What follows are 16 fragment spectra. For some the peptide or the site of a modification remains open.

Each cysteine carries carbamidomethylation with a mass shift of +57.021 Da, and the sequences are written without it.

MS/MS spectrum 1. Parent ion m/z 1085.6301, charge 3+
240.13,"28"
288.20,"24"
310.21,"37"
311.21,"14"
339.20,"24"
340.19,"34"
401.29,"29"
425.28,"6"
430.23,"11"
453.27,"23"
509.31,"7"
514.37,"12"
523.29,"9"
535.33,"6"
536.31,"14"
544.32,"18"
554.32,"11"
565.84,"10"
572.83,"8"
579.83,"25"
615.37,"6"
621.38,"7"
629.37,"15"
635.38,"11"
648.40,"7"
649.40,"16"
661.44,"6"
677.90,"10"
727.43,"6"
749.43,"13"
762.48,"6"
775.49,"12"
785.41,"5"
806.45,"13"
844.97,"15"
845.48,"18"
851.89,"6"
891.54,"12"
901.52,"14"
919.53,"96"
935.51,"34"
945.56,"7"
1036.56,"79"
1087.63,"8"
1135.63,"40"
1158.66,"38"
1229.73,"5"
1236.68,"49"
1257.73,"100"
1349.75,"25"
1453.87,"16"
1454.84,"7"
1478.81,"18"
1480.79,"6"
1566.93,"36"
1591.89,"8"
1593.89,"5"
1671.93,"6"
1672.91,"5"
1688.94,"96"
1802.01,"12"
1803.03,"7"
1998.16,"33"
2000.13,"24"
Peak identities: y2 +LR at 288.20, y3 +I at 401.29, y4 +I at 514.37, y5 +F at 661.44, y6 +N at 775.49, y7 +C at 935.51, y8 +T at 1036.56, y9 +V at 1135.63, y10 +T at 1236.68, y11 +L at 1349.75, y12 +E at 1478.81, y13 +L at 1591.89, y14 +P at 1688.94, y14++ at 844.97, y15 +L at 1802.01, y15++ at 901.52, y17 +PV at 1998.16, b6 at 621.38, b7 +Q at 749.43, b8 +G at 806.45, b9 +L at 919.53, b11 +PA at 1087.63, b11++ at 544.32, b12 +A at 1158.66, b12++ at 579.83, b13 +V at 1257.73, b13++ at 629.37, b14++ +P at 677.90, b15 +V at 1453.87, b15++ at 727.43, b16 +L at 1566.93, y14-NH3 at 1671.93, a9 at 891.54, a13 at 1229.73, internal-PAA at 240.13, internal-PVL at 310.21, internal-GLPA at 339.20, internal-PLE at 340.19, internal-LPLE at 453.27, internal-PAAVPV at 535.33, internal-PLELT at 554.32, internal-PVLPLE at 649.40, y14++ isotope at 845.48, y15 isotope at 1803.03
Best hit: GLLHSLQGLPAAVPVLPLELTVTCNFIILR (high, 99%)
Bonds covered: 22 of 29 | Neutral mass: 3253.868 Da

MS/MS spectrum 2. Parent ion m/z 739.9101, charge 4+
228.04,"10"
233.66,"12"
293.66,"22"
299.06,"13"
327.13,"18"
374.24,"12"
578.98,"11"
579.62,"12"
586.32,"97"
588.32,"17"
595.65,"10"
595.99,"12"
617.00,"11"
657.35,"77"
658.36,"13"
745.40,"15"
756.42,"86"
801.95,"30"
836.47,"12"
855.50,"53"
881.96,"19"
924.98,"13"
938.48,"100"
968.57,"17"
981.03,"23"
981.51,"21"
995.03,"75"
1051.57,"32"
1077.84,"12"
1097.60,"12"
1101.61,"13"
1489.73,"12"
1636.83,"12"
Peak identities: none
Best hit: no confident match
Neutral mass: 2955.611 Da

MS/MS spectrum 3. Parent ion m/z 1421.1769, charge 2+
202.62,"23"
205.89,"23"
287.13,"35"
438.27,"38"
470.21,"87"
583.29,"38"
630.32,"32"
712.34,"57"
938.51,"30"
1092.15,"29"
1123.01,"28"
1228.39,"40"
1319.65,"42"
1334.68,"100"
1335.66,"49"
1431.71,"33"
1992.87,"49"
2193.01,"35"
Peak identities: none
Best hit: unknown
Neutral mass: 2840.339 Da

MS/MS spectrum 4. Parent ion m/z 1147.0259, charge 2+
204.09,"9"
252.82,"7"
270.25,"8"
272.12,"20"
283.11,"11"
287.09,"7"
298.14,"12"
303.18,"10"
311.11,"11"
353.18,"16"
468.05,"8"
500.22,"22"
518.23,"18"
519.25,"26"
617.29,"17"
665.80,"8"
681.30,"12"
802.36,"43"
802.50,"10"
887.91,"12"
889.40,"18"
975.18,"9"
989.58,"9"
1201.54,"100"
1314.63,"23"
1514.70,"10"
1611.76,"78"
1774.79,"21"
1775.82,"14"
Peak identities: y2 +QR at 303.18, y4 +SE at 519.25, y7 +PAD at 802.36, y8 +S at 889.40, y11 +PQS at 1201.54, y12 +L at 1314.63, y14 +AE at 1514.70, y15 +P at 1611.76, y16++ +Y at 887.91, b3 +EAA at 272.12, b5 +VM[Oxidation] at 518.23, b6 +Y at 681.30, b4-H2O at 353.18, b5-H2O at 500.22, b6-CH4SO at 617.29, internal-M[Oxidation]Y-CO at 283.11, internal-PAE at 298.14, internal-M[Oxidation]Y at 311.11
Best hit: EAAVM[Oxidation]YPAELPQSSPADSEQR via the M+1 peak (high, 99%)
Bonds covered: 10 of 20 | Neutral mass: 2292.037 Da (M+1 peak)

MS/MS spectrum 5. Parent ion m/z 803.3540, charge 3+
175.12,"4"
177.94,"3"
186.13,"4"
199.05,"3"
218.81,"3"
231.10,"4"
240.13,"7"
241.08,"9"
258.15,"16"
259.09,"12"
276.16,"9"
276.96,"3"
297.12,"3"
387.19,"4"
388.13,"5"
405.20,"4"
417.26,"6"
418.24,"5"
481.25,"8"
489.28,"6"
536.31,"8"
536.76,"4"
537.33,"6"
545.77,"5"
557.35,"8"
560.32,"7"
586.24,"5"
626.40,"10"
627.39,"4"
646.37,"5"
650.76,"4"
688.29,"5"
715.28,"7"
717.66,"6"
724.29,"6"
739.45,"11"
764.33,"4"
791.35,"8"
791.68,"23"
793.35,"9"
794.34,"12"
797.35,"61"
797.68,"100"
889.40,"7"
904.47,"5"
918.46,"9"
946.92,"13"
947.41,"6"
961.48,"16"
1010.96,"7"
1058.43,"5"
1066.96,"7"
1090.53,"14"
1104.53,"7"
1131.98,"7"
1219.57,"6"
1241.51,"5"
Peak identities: none
Best hit: unassigned
Neutral mass: 2407.040 Da

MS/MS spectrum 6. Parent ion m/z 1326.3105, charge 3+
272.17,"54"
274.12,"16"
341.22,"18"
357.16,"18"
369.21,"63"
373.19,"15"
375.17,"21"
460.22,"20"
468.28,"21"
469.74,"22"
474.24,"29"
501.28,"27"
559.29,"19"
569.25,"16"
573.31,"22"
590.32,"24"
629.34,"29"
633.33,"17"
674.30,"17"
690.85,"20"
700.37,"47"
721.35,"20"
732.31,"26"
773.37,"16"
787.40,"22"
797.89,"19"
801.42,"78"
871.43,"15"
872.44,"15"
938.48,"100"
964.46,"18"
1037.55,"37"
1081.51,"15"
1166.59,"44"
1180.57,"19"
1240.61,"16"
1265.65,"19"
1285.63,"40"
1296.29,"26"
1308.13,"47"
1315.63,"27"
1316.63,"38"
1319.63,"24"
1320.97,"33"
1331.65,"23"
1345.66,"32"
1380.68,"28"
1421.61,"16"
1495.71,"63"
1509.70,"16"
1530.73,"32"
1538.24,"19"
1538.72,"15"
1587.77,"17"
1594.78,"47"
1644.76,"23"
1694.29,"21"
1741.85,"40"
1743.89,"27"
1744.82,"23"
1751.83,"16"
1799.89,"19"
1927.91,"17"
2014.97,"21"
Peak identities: none
Best hit: none found
Neutral mass: 3975.910 Da

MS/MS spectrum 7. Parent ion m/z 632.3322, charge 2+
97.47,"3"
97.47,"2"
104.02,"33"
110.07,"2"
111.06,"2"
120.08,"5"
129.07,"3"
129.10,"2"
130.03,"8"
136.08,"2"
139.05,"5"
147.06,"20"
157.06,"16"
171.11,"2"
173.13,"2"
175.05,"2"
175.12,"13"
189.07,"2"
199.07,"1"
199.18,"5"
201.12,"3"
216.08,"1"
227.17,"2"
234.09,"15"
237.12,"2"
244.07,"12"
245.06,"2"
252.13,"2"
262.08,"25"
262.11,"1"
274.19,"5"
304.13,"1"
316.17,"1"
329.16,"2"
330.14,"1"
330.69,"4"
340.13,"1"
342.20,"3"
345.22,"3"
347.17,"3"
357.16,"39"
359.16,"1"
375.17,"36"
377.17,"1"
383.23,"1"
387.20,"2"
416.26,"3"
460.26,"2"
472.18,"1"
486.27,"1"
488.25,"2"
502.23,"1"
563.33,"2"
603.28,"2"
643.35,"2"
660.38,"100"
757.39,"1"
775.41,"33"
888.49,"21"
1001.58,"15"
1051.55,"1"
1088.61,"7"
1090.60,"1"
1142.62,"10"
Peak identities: none
Best hit: no peptide assigned
Neutral mass: 1262.650 Da

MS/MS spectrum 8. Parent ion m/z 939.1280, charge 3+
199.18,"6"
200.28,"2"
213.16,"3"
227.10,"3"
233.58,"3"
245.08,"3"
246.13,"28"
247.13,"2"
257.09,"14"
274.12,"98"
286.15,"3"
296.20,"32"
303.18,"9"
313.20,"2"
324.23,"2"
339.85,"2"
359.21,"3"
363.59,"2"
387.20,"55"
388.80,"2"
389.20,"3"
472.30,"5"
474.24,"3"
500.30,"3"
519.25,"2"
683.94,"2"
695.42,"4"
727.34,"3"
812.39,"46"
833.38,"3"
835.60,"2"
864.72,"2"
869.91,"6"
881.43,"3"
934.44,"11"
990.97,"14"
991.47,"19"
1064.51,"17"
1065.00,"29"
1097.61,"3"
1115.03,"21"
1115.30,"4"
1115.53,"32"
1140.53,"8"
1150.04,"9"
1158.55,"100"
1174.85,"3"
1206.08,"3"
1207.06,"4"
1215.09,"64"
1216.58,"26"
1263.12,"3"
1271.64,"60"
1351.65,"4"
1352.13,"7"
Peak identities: y2 +QR at 303.18, y4 +SE at 519.25, y6 +QW at 833.38, y10++ at 727.34, y12++ +GI at 812.39, y13++ +D at 869.91, y14++ +E at 934.44, y15++ +L at 990.97, y16++ +F at 1064.51, y17++ +T at 1115.03, y18++ +S at 1158.55, y19++ +I at 1215.09, y20++ +L at 1271.64, y21++ +C at 1351.65, b2 +LC at 274.12, b3 +L at 387.20, b4 +I at 500.30, y2-NH3 at 286.15, y18-NH3++ at 1150.04, y19-H2O++ at 1206.08, y20-NH3++ at 1263.12, b18-NH3++ at 1140.53, a2 at 246.13, a3 at 359.21, a4 at 472.30, internal-ED at 245.08, internal-CLIS at 474.24, a2 isotope at 247.13, y15++ isotope at 991.47, y16++ isotope at 1065.00, y17++ isotope at 1115.53, y21++ isotope at 1352.13
Best hit: LCLISTFLEDGIRMWFQWSEQR (high, 99%)
Bonds covered: 14 of 21 | Neutral mass: 2814.362 Da

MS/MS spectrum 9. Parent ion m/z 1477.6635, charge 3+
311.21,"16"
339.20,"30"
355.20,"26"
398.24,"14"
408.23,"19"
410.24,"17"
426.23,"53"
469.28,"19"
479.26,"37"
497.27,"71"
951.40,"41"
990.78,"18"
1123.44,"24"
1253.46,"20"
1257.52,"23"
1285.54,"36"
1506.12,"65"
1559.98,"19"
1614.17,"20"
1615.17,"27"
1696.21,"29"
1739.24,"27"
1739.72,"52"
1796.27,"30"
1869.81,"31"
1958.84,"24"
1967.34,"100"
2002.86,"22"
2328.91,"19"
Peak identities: none
Best hit: unassigned
Neutral mass: 4429.969 Da

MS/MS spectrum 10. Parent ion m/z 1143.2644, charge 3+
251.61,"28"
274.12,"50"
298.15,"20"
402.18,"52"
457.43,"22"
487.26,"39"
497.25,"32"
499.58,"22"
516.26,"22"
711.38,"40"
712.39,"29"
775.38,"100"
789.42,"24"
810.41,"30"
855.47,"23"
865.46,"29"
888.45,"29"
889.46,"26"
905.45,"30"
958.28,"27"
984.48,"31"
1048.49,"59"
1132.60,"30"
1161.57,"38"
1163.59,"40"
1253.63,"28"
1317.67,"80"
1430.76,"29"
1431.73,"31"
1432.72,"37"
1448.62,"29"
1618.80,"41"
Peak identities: none
Best hit: no reliable match
Neutral mass: 3426.771 Da

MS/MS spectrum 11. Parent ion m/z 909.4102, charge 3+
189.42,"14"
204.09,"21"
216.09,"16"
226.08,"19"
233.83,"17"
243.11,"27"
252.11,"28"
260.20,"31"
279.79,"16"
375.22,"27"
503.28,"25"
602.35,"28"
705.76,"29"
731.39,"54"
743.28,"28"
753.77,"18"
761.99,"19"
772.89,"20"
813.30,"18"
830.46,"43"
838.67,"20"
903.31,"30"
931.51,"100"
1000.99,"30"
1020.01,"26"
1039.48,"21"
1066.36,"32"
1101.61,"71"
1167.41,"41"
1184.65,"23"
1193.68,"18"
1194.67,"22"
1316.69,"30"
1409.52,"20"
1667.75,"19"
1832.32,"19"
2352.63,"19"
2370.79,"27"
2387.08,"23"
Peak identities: y2 +LK at 260.20, y3 +D at 375.22, y4 +Q at 503.28, y5 +V at 602.35, y6 +E at 731.39, y7 +V at 830.46, y8 +T at 931.51, y10 +GL at 1101.61, y12 +NT at 1316.69, b2 +HN at 252.11, b6 at 743.28, b7 +C at 903.31, b8 +Y at 1066.36, b9 +T at 1167.41, b11 +NQ at 1409.52, y11-H2O at 1184.65, b12-NH3++ at 753.77, internal-TN at 216.09, internal-NQ at 243.11
Best hit: HNEM[Oxidation]TNCYTNQNTGLTVEVQDLK via the M+1 peak (fairly high, 85%); HNEM[Oxidation]TNCYTN[Deamidated]QNTGLTVEVQDLK (very low, 10%)
Either deamidation, or the instrument picked a heavier isotope.
Bonds covered: 14 of 22 | Neutral mass: 2725.209 Da (M+1 peak)

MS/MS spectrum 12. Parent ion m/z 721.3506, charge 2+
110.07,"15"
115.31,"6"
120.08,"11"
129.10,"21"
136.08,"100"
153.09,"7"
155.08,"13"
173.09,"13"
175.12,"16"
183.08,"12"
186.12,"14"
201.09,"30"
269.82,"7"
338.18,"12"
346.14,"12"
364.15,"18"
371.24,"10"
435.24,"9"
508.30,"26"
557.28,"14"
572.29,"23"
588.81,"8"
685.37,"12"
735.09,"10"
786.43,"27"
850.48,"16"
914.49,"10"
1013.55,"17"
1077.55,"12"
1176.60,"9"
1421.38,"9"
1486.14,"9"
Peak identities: y1 +R at 175.12, y3 +LM[Oxidation] at 435.24, y4 +H at 572.29, y5 +L at 685.37, y6 +T at 786.43, y7 +Q at 914.49, y8 +Y at 1077.55, b2 +EA at 201.09, b3 +Y at 364.15, y3-CH4SO at 371.24, y4-CH4SO at 508.30, y7-CH4SO at 850.48, y8-CH4SO at 1013.55, y9-CH4SO at 1176.60, b2-H2O at 183.08, b3-H2O at 346.14, a2 at 173.09, immonium H at 110.07, immonium Y at 136.08
Best hit: EAYYQTLHLM[Oxidation]R via the M+1 peak (high, 99%)
Bonds covered: 8 of 10 | Neutral mass: 1440.687 Da (M+1 peak)

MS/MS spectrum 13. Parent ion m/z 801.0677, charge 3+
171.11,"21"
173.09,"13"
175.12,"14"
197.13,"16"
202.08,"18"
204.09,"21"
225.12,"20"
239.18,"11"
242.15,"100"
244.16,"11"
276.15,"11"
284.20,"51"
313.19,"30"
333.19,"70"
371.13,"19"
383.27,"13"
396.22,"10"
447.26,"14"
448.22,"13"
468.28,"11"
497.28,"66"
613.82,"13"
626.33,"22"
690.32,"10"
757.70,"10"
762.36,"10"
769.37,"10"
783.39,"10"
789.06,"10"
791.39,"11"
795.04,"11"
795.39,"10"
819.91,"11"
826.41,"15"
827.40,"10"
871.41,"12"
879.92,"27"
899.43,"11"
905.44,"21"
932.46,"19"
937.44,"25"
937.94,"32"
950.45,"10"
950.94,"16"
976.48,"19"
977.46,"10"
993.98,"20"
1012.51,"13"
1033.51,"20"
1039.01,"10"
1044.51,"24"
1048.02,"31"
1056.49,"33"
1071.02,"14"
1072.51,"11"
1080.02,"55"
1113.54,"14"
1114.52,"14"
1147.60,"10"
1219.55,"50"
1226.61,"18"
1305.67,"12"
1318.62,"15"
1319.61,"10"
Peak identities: y2 +WK at 333.19, y3 +D at 448.22, y7 at 905.44, y8 +A at 976.48, y9 +H at 1113.54, y10 +I at 1226.61, y10++ at 613.82, y15++ at 879.92, y16++ +D at 937.44, y17++ +L at 993.98, y18++ +T at 1044.51, y19++ +A at 1080.02, b2 +LQ at 242.15, b3 +A at 313.19, y15-NH3++ at 871.41, y18-CH4SO++ at 1012.51, y19-CH4SO++ at 1048.02, y19-H2O++ at 1071.02, b2-NH3 at 225.12, b4-H2O at 396.22, b8-H2O at 899.43, internal-GI at 171.11, internal-AT at 173.09, internal-GII at 284.20, y16++ isotope at 937.94, y9 isotope at 1114.52
Best hit: LQATLDM[Oxidation]QSGIIHAAEEKDWK via the M+1 peak (high, 99%)
Bonds covered: 11 of 20 | Neutral mass: 2400.181 Da (M+1 peak)

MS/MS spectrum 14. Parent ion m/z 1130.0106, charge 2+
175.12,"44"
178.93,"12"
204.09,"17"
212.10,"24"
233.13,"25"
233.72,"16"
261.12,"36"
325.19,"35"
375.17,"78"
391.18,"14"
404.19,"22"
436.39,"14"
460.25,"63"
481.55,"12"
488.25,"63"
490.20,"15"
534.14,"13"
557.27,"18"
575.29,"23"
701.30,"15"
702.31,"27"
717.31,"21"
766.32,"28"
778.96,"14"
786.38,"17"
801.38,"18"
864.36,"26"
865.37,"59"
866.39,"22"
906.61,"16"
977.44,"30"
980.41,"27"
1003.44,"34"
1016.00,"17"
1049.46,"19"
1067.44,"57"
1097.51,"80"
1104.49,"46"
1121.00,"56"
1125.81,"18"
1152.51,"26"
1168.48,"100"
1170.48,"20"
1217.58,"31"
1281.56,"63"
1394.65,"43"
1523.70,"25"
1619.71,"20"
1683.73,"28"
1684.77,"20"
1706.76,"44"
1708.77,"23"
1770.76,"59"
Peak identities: y1 +R at 175.12, y3 +ND at 404.19, y6 +SQM[Oxidation] at 766.32, y7 +V at 865.37, y8 +D at 980.41, y9 +S at 1067.44, y10 +T at 1168.48, y11 +L at 1281.56, y12 +L at 1394.65, y13 +E at 1523.70, y14 +C at 1683.73, y15 +S at 1770.76, b2 +YP at 261.12, b3 +N at 375.17, b4 +I at 488.25, b5 +S at 575.29, b7 +CE at 864.36, b8 +L at 977.44, y6-CH4SO at 702.31, y7-CH4SO at 801.38, y9-CH4SO at 1003.44, y10-CH4SO at 1104.49, y11-CH4SO at 1217.58, y15-CH4SO at 1706.76, b5-H2O at 557.27, b6-H2O at 717.31, a2 at 233.13, a4 at 460.25, parent-CH4SO++ at 1097.51, parent-NH3++ at 1121.00, internal-PN at 212.10, internal-PNI at 325.19, internal-ISCE at 490.20, y7 isotope at 866.39
Best hit: YPNISCELLTSDVSQM[Oxidation]NDR via the M+1 peak (high, 99%)
Bonds covered: 14 of 18 | Neutral mass: 2258.007 Da (M+1 peak)

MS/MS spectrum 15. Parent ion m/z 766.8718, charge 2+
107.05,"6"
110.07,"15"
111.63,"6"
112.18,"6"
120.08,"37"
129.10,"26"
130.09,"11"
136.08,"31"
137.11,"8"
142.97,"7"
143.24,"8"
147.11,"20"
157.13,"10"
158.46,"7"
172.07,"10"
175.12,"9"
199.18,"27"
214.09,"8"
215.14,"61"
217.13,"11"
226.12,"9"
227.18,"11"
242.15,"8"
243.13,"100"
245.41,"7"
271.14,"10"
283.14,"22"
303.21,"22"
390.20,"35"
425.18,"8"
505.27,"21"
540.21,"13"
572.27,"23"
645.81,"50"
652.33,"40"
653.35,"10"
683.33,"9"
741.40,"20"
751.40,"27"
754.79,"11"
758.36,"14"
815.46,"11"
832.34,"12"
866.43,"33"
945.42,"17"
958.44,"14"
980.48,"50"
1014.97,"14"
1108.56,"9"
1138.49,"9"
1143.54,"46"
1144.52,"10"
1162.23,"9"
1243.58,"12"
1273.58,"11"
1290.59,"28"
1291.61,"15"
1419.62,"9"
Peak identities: y1 +R at 175.12, y2 +K at 303.21, y9 at 1143.54, y9++ at 572.27, y10 +F at 1290.59, y10++ at 645.81, b2 +[Acetyl]-SI at 243.13, b3 +F at 390.20, y7-H3PO4 at 815.46, y10-NH3 at 1273.58, a2 at 215.14, parent-NH3++ at 758.36, immonium F at 120.08, y10 isotope at 1291.61
Best hit: [Acetyl]-SIFETVS[Phospho]SEKKR (low, 45%); [Acetyl]-SIFETVSS[Phospho]EKKR (very low, 30%); [Acetyl]-SIFET[Phospho]VSSEKKR (very low, 20%)
The site of the modification is ambiguous.
Neutral mass: 1531.729 Da

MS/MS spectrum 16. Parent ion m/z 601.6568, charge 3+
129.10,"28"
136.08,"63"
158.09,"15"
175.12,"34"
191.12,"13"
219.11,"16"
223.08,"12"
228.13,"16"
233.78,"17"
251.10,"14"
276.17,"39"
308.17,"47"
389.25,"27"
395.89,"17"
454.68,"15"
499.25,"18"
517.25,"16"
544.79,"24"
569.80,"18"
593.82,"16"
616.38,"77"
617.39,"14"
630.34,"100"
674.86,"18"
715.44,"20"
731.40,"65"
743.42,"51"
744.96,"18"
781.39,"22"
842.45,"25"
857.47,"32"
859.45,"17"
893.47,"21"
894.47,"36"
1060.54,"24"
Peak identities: y1 +R at 175.12, y2 +T at 276.17, y3 +L at 389.25, y6 +GGI at 616.38, y7 +D at 731.40, y8 +Q at 859.45, y10 +NS at 1060.54, b4 at 517.25, b5 +L at 630.34, b6 +L at 743.42, b7 +N at 857.47, y1-NH3 at 158.09, y8-NH3 at 842.45, b4-H2O at 499.25, a6 at 715.44, internal-LN at 228.13, y6 isotope at 617.39
Best hit: RCLSLLNSQDGGILTR (high, 99%)
Bonds covered: 10 of 15 | Neutral mass: 1801.949 Da

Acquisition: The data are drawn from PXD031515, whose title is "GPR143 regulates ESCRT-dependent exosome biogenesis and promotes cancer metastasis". The sample is from Homo sapiens. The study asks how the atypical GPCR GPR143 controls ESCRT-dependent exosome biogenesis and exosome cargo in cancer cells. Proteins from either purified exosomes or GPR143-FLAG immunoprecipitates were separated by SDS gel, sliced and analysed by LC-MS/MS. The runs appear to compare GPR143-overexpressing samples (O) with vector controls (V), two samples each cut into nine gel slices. Acquired on Q Exactive.